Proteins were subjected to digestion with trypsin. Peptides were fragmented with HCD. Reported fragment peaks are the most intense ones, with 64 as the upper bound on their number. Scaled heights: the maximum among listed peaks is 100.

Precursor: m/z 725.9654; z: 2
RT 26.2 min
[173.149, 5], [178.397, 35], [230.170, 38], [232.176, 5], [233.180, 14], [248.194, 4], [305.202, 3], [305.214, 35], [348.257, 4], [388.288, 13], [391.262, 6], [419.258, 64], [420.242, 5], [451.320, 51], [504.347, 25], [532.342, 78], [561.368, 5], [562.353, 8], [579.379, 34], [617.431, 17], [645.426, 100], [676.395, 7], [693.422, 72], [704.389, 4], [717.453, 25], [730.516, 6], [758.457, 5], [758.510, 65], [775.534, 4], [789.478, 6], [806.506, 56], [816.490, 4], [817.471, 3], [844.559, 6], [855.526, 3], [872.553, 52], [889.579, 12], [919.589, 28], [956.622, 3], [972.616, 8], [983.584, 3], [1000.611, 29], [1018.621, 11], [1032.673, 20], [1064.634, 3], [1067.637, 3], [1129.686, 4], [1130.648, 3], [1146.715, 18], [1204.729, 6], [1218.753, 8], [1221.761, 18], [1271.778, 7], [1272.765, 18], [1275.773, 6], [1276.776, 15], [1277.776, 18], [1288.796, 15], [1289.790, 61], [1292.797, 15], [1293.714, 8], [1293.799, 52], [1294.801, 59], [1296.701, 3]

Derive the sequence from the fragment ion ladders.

A precursor at m/z 725.9654 with charge 2+ means a neutral mass of 1449.916 Da.

In the y series, reading runs from the C-terminus and begins at water plus a proton (19.018):
y1 451.320: +432.302 = K(+304.21)
y2 579.379: +128.059 = Q
y3 693.422: +114.043 = N
y4 806.506: +113.084 = L/I
y5 919.589: +113.083 = L/I
y6 1032.673: +113.084 = L/I
Last y ion to whole peptide (MH+): 418.25 = N with the terminal +304.21

Series: b; read from: N-terminus; start: a proton (1.007):
b1 419.258: +418.251 = N with the terminal +304.21
b2 532.342: +113.084 = L/I
b3 645.426: +113.084 = L/I
b4 758.510: +113.084 = L/I
b5 872.553: +114.043 = N
b6 1000.611: +128.058 = Q
From the final b ion to the full peptide (MH+, water subtracted): 432.30 = K(+304.21)

The peptide in the match is [+304.2071]-NLLLNQK[+304.2071], at 1449.916 Da by calculation. Telling L from I takes more than these masses.

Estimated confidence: secure, 99%
Annotated peaks: b(3)+ 645.426; b(2)+ 532.342; y(3)+ 693.422; b(4)+ 758.510; b(1)+ 419.258; y(4)+ 806.506; b(5)+ 872.553; y(1)+ 451.320; intact tag 305.214; y(2)+ 579.379; b(6)+ 1000.611; y(5)+ 919.589; precursor-NH3++ 717.453; a(2)+ 504.347; y(6)+ 1032.673; a(3)+ 617.431; a(6)+ 972.616; y(2)-NH3+ 562.353; y(3)-NH3+ 676.395; a(5)+ 844.559; y(4)-NH3+ 789.478; a(4)+ 730.516; a(1)+ 391.262; y(2)-H2O+ 561.368; b(6)-NH3+ 983.584; b(5)-NH3+ 855.526